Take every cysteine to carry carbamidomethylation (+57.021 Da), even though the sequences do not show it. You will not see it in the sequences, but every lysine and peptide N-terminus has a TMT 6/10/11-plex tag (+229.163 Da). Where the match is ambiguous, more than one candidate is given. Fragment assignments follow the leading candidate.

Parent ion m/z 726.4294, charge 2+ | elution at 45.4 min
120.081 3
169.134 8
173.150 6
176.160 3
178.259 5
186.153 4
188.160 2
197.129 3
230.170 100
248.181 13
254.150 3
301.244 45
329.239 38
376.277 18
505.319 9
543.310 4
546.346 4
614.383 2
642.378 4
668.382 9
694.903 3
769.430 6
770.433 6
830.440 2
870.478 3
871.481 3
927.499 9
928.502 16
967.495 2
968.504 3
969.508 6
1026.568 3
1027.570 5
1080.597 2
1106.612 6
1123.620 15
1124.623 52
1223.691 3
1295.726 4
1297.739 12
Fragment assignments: 230.170 -> intact tag | 254.150 -> int(PVG) | 301.244 -> a1 | 329.239 -> b1 | 376.277 -> y1 | 505.319 -> y2 | 668.382 -> y3 | 769.430 -> y4 | 870.478 -> y5 | 927.499 -> y6 | 1026.568 -> y7 | 1123.620 -> y8
Proposed sequence: VPVGTTYEK
Match confidence: 99%
Theoretical neutral mass: 1450.8437 Da | Matched intensity: 58% | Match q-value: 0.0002 | Order not fixed by the main ion series: none

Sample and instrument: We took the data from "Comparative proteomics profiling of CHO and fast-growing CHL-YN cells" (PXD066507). Taxonomy: Cricetulus griseus. Sample details: tmt channels: CHO-K1-IgG cells, CHL-YN-IgG cells, lung tissue (triplicates); fraction: 12. Proteins were digested with trypsin. These are HCD spectra acquired on Orbitrap Fusion Lumos.